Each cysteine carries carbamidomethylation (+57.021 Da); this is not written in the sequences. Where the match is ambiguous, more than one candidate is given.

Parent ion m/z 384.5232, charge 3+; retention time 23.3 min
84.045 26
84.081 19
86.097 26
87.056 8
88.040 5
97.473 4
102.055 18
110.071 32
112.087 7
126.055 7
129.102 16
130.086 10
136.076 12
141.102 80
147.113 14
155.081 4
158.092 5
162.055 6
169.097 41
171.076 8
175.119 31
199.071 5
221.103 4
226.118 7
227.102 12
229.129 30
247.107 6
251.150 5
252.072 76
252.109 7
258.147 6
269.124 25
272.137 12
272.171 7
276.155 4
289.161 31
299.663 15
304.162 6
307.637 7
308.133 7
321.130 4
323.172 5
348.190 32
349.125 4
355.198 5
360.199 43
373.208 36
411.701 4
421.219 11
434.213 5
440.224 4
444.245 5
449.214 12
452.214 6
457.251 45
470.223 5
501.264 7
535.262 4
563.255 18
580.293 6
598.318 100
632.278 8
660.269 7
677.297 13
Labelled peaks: 175.119: y1 +R | 289.161: y2 +N | 360.199: y3 +A | 457.251: y4 +P | 229.129: y4²⁺ | 411.701: y7²⁺ +HNN | 158.092: y1-NH3 | 272.137: y2-NH3 | 440.224: y4-NH3 | 199.071: b2-H2O | 449.214: b4-H2O | 563.255: b5-H2O | 677.297: b6-H2O | 102.055: a1 | 84.045: imm(E-H2O) | 86.097: imm(L/I) | 87.056: imm(N) | 110.071: imm(H) | 112.087: imm(R-NH3)
Likeliest peptide: ESLHNNPANR, probability 0.99
Modifications: none
Share of listed intensity explained: 36%
Protein: Voltage-dependent calcium channel gamma-3 subunit (Cacng3, Q9JJV5)
Protein's organism: Mus musculus
Neutral mass: 1150.548 Da
Residues whose order the peaks leave open: E1-L3, H4-N6

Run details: The analysed material came from Mus musculus. Experimental condition: genotype: wild type. Proteins were cut into peptides with trypsin. Fragment spectra were generated by HCD and measured on Q Exactive Plus.